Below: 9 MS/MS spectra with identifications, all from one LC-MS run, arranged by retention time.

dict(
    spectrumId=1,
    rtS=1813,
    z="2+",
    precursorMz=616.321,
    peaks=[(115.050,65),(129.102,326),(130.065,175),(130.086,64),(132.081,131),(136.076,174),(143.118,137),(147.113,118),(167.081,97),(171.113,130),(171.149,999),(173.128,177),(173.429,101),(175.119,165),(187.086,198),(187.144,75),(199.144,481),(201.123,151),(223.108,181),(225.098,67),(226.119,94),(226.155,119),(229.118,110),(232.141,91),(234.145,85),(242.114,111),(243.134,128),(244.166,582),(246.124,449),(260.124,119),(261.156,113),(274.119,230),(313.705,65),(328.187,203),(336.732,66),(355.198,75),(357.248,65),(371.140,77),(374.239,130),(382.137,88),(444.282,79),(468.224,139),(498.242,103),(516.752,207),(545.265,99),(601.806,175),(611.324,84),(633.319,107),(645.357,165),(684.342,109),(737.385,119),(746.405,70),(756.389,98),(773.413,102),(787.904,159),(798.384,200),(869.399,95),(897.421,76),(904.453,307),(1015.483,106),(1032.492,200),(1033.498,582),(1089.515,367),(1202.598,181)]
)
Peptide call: VVEMQNSSLPK (prob. 99%)
Assigned peaks:
  171.149 a2
  244.166 y2
  1033.498 y9
  199.144 b2
  129.102 y1-18
  904.453 y8
  328.187 b3
  645.357 y6
  226.155 y2-18
  147.113 y1
  1015.483 y9-18
  773.413 y7
  756.389 y7-17
  444.282 y4
  357.248 y3
  130.086 y1-17

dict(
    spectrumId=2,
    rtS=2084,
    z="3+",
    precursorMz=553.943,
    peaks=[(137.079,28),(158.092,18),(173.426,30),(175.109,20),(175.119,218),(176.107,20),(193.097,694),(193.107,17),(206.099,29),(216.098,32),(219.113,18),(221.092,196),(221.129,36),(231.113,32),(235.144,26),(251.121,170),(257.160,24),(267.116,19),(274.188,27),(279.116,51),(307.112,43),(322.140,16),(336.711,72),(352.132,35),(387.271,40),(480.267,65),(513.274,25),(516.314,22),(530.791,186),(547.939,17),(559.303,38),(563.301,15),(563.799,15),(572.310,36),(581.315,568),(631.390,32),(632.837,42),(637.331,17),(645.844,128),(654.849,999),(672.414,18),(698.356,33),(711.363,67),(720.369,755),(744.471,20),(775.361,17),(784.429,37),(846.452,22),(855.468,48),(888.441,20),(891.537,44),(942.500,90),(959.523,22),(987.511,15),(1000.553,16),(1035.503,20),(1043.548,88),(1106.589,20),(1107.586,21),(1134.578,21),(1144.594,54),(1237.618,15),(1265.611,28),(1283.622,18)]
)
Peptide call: GYMFTTSAEREIVR (prob. 99%)
Assigned peaks:
  654.849 y11^2
  720.369 y12^2
  193.097 a2
  581.315 y10^2
  175.119 y1
  221.092 b2
  530.791 y9^2
  251.121 internal MF-28
  645.844 y11-18^2
  942.500 y8-17
  1043.548 y9-17
  336.711 y5^2
  711.363 y12-18^2
  480.267 y8^2
  1144.594 y10-17
  279.116 internal MF
  855.468 y7-17
  387.271 y3
  784.429 y6-17
  572.310 y10-18^2
  352.132 b3
  274.188 y2
  257.160 y2-17
  959.523 y8
  516.314 y4
  672.414 y5
  158.092 y1-17
  547.939 precursor-18^3

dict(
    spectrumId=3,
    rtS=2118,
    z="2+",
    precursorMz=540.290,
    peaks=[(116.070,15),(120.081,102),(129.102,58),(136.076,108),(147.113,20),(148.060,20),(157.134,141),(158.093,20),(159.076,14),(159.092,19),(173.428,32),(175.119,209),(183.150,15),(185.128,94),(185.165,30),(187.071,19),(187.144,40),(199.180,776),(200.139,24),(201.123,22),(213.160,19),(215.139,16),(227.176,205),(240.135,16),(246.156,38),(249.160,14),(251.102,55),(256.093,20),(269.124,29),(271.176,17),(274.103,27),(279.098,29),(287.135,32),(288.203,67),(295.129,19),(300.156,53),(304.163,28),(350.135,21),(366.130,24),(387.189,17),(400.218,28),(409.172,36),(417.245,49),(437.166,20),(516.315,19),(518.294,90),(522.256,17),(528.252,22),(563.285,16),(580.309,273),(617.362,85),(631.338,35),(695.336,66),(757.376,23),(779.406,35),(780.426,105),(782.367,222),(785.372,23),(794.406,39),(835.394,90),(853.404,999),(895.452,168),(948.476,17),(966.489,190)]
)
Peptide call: LIASDYLER (prob. 99%)
Assigned peaks:
  853.404 y7
  199.180 a2
  580.309 y4
  782.367 y6
  175.119 y1
  227.176 b2
  966.489 y8
  157.134 internal IA-28
  136.076 Imm-Y
  185.128 internal IA
  835.394 y7-18
  695.336 y5
  251.102 internal DY-28
  417.245 y3
  287.135 y2-17
  279.098 internal DY
  400.218 y3-17
  304.163 y2
  274.103 internal ASD
  366.130 internal SDY
  437.166 internal ASDY
  256.093 internal ASD-18
  158.093 y1-17
  387.189 internal IASD
  948.476 y8-18
  563.285 y4-17
  159.076 internal AS

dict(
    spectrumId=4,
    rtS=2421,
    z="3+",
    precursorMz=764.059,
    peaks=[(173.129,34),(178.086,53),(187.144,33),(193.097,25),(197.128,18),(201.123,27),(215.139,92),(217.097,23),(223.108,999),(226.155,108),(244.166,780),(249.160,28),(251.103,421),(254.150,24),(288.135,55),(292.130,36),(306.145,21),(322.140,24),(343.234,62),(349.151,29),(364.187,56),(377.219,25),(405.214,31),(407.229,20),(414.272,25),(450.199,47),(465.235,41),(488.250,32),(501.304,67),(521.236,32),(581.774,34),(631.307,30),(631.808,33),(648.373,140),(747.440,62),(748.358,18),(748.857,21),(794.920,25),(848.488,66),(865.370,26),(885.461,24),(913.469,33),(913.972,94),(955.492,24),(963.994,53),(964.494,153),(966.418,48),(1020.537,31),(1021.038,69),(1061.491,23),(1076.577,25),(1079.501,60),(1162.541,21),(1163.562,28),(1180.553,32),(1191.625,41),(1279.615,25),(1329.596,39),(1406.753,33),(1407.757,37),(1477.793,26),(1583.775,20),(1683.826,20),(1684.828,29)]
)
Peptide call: SYITGYQASKDDLTVFSAVPK (prob. 99%)
Assigned peaks:
  223.108 a2
  244.166 y2
  251.103 b2
  648.373 y6
  226.155 y2-18
  215.139 internal IT
  1021.038 y19^2 M+1
  501.304 y5
  848.488 y8
  747.440 y7
  343.234 y3
  364.187 b3
  288.135 internal FSA-18
  963.994 y18^2
  450.199 internal TGYQ
  465.235 b4
  1191.625 y11
  1329.596 b12
  1407.757 y13 M+1
  292.130 internal YQ
  173.129 internal TV-28
  187.144 internal IT-28
  913.469 y17^2
  1406.753 y13
  405.214 internal VFSA
  1020.537 y19^2
  349.151 internal GYQ
  201.123 internal TV
  1477.793 y14
  414.272 y4
  794.920 y15-17^2
  322.140 internal TGY
  306.145 internal FSA
  197.128 internal VP

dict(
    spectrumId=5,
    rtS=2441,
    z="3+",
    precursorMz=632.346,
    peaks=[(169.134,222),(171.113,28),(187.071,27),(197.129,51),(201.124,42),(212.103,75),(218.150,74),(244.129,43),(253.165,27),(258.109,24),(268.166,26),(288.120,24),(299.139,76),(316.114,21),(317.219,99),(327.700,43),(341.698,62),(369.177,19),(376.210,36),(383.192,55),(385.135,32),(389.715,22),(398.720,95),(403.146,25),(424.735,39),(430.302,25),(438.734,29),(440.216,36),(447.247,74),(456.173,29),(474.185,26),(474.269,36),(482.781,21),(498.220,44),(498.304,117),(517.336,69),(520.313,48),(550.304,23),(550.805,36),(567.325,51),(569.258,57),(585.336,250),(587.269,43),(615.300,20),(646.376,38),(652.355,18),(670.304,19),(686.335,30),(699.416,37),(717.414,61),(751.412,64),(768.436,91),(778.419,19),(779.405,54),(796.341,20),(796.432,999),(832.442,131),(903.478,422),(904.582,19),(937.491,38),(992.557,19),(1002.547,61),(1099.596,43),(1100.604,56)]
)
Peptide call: LRLDSPNPVADAESIVAK (prob. 99%)
Assigned peaks:
  796.432 b7
  903.478 y9
  585.336 b5
  169.134 internal PV-28
  832.442 y8
  498.304 b4
  317.219 y3
  398.720 b7^2
  768.436 a7
  212.103 internal PN
  447.247 b8^2
  218.150 y2
  517.336 y5
  341.698 b6^2
  717.414 y7
  1002.547 y10
  1100.604 y11 M+1
  383.192 internal PVAD
  779.405 b7-17
  197.129 internal PV
  567.325 b5-18
  1099.596 y11
  201.124 y2-17
  646.376 y6
  438.734 b8-17^2
  171.113 internal VA
  253.165 b2-17
  187.071 internal AD
  268.166 internal PVA
  403.146 internal DAES
  430.302 y4
  258.109 internal ADA
  288.120 internal AES
  550.304 y11^2
  389.715 b7-18^2
  316.114 internal DAE
  778.419 b7-18
  992.557 b9

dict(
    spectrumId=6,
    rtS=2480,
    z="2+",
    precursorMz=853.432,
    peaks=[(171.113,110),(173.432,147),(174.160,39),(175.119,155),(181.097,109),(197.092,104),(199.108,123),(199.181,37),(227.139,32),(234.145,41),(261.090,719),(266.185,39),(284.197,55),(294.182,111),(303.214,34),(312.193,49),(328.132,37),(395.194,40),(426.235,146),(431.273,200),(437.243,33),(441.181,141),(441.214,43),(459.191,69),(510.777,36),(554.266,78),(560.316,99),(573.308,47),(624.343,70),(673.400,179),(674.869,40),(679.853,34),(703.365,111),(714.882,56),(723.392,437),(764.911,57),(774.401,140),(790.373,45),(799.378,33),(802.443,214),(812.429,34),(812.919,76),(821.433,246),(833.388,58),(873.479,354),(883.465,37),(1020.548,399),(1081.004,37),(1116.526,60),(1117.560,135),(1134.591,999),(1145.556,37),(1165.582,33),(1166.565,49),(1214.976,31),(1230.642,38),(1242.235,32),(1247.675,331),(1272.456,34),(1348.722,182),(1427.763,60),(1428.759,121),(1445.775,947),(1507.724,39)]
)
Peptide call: [Acetyl]-AM[Oxidation]PTINFAELEGAKR (prob. 99%)
Assigned peaks:
  1134.591 y10
  1445.775 y13
  261.090 b2
  723.392 y13^2
  1020.548 y9
  873.479 y8
  1247.675 y11
  821.433 precursor-64^2
  802.443 y7
  431.273 y4
  1348.722 y12
  673.400 y6
  175.119 y1
  426.235 internal PTIN
  441.181 b4-18
  1117.560 y10-17
  199.108 internal PT
  1428.759 y13-17
  294.182 internal PTI-18
  171.113 internal PT-28
  181.097 internal PT-18
  197.092 b2-64
  560.316 y5
  554.266 b5-18
  624.343 y11^2
  459.191 b4
  1427.763 y13-18
  833.388 b7
  714.882 y13-17^2
  312.193 internal PTI
  573.308 internal PTINF
  395.194 b4-64
  674.869 y12^2
  1230.642 y11-17
  510.777 y9^2
  303.214 y2
  437.243 y8^2

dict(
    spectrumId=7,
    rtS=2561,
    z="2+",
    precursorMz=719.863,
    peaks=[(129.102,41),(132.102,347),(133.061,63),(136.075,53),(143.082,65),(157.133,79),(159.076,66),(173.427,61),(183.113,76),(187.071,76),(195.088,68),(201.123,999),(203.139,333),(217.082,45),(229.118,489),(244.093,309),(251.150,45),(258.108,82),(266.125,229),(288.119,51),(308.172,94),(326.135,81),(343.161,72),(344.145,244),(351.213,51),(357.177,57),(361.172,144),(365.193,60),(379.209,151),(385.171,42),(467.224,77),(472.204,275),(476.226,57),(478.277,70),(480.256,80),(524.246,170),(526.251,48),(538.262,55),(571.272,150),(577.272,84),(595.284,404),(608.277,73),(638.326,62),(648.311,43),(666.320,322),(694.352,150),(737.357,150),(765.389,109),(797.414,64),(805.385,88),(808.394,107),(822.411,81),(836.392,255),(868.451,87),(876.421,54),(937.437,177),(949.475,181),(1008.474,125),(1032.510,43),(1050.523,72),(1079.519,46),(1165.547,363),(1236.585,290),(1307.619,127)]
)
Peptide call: DLDQVAGHITDAAL (prob. 99%)
Assigned peaks:
  201.123 a2
  229.118 b2
  1165.547 b11
  132.102 y1
  203.139 y2
  244.093 internal DQ
  1236.585 b12
  472.204 b4
  836.392 b8
  344.145 b3
  266.125 internal AGH
  949.475 b9
  379.209 internal AGHI
  571.272 b5
  1307.619 b13
  808.394 a8
  308.172 internal GHI
  868.451 y9
  258.108 internal DAA
  326.135 b3-18
  467.224 internal HITD
  187.071 internal DA
  343.161 internal DQV
  1050.523 b10
  195.088 internal GH
  159.076 internal DA-28
  143.082 internal AA
  797.414 y8
  365.193 internal VAGH
  357.177 internal LDQ
  288.119 internal TDA
  217.082 internal TD
  251.150 internal HI
  1032.510 b10-18

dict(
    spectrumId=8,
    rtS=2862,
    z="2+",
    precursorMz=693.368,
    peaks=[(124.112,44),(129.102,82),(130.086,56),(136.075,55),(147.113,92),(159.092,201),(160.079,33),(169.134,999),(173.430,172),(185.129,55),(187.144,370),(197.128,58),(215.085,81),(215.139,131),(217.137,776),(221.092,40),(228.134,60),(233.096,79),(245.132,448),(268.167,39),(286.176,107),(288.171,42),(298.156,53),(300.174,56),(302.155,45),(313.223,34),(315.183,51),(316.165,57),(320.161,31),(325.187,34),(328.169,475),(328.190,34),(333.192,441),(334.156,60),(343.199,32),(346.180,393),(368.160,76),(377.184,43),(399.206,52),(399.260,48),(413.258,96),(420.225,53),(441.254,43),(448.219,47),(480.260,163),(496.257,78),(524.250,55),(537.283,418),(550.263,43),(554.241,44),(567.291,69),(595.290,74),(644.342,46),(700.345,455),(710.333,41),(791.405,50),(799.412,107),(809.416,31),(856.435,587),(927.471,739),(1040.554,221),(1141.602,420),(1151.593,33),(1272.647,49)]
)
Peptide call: LMTLAGVYGFWK (prob. 99%)
Assigned peaks:
  217.137 a2
  927.471 y8
  856.435 y7
  328.169 b3-18
  700.345 y5
  245.132 b2
  333.192 y2
  1141.602 y10
  537.283 y4
  346.180 b3
  187.144 internal TL-28
  1040.554 y9
  159.092 Imm-W
  480.260 y3
  215.139 internal TL
  286.176 internal TLA
  799.412 y6
  147.113 y1
  129.102 y1-18
  215.085 internal MT-18
  233.096 internal MT
  368.160 internal YGF
  228.134 internal AGV
  334.156 internal FW
  197.128 internal TL-18
  316.165 y2-17
  130.086 y1-17
  136.075 Imm-Y
  185.129 internal LA
  315.183 y2-18
  1272.647 y11
  554.241 internal YGFW
  377.184 internal GVYG
  441.254 b4-18
  221.092 internal YG
  268.167 internal TLA-18
  343.199 internal TLAG
  320.161 internal GVY

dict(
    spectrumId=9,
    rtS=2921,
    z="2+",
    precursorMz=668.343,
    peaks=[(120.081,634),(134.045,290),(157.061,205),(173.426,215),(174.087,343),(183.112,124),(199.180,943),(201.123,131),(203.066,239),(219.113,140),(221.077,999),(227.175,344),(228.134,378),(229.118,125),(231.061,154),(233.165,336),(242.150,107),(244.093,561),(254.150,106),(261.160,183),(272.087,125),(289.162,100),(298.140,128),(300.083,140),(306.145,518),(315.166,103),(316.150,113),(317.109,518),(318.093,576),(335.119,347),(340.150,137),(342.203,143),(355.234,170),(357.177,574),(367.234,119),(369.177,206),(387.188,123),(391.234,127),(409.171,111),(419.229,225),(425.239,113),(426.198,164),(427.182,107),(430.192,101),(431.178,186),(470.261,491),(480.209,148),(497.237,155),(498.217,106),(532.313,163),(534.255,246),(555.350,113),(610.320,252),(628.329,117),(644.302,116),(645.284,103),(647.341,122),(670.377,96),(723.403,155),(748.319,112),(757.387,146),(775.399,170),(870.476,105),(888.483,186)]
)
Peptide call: LIQDLSAFINSD (prob. 99%)
Assigned peaks:
  221.077 y2
  199.180 a2
  120.081 Imm-F
  318.093 y3-17
  357.177 internal IQD
  244.093 internal QD
  306.145 internal SAF
  317.109 y3-18
  470.261 b4
  228.134 internal IN
  335.119 y3
  227.175 b2
  233.165 internal FI-28
  134.045 y1
  203.066 y2-18
  419.229 internal LSAF
  888.483 b8
  431.178 y4-17
  261.160 internal FI
  355.234 b3
  723.403 b7-18
  219.113 internal AF
  201.123 internal LS
  298.140 internal DLS-18
  229.118 internal DL
  183.112 internal LS-18
  387.188 internal DLSA
  316.150 internal DLS
  242.150 internal IQ
  870.476 b8-18
  315.166 internal INS
  430.192 y4-18
  670.377 b6

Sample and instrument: Peptides were produced with trypsin as the protease. Tandem mass spectra were obtained on Orbitrap Fusion by means of HCD fragmentation.